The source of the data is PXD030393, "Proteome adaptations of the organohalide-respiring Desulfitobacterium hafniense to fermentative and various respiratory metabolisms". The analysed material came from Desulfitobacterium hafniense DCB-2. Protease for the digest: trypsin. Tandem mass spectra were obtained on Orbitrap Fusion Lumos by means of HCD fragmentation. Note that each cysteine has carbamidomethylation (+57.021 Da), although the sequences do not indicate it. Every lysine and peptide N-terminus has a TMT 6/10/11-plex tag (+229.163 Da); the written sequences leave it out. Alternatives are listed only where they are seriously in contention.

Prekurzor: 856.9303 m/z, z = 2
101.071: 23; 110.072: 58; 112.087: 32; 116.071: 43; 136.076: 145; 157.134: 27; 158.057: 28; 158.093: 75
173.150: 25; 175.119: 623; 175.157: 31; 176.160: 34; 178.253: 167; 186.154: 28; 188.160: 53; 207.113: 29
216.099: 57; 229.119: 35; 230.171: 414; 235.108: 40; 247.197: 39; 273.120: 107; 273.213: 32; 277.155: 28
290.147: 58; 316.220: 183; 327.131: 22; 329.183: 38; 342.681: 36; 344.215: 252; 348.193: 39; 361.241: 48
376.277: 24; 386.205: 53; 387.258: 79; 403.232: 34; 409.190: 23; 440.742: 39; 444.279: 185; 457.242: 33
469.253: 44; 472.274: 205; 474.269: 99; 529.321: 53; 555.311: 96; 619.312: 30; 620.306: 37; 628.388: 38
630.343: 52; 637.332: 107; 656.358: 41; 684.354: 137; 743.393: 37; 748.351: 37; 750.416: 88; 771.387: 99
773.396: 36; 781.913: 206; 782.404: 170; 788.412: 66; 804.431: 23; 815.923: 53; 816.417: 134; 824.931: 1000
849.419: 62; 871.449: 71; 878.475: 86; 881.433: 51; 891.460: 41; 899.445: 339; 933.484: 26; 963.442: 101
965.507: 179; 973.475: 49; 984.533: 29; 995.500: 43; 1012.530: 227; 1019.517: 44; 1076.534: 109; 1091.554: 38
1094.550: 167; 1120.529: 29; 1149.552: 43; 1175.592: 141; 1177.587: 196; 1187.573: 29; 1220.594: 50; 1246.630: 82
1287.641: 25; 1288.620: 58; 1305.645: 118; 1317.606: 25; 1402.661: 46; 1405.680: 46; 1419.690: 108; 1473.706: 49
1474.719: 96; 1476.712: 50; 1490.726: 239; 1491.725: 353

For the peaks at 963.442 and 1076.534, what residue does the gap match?
They sit 113.092 apart, and that matches leucine or isoleucine (L/I) (residue mass 113.084).

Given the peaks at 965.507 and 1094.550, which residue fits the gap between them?
The spacing comes out at 129.043. That corresponds to glutamate (E), residue mass 129.043.

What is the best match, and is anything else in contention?
NQM(ox)ESQLYALDR - secure

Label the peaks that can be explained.
imm Q 101.071
imm R-NH3 112.087
imm Y 136.076
y1-NH3 158.093
y1 175.119
cleaved tag 230.171
y2-NH3 273.120
y2 290.147
a1 316.220
int(SQL) 329.183
b1 344.215
int(LYA) 348.193
y3-NH3 386.205
y3 403.232
a2 444.279
y4-NH3 457.242
b2 472.274
y4 474.269
b3-CH4SO 555.311
b3 619.312
y5-NH3 620.306
y5 637.332
b4-CH4SO 684.354
b4 748.351
y6 750.416
b5-CH4SO 771.387
p-CH4SO^2 824.931
y7 878.475
b6-CH4SO 899.445
b6 963.442
y8 965.507
b7-CH4SO 1012.530
b7 1076.534
y9 1094.550
b8-CH4SO 1175.592
y10-CH4SO 1177.587
b9-CH4SO 1246.630
y11-CH4SO 1305.645

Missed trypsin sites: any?
None were missed.

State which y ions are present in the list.
y1, y2, y3, y4, y5, y6, y7, y8 and y9.

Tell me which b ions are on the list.
b1, b2, b3, b4, b6 and b7.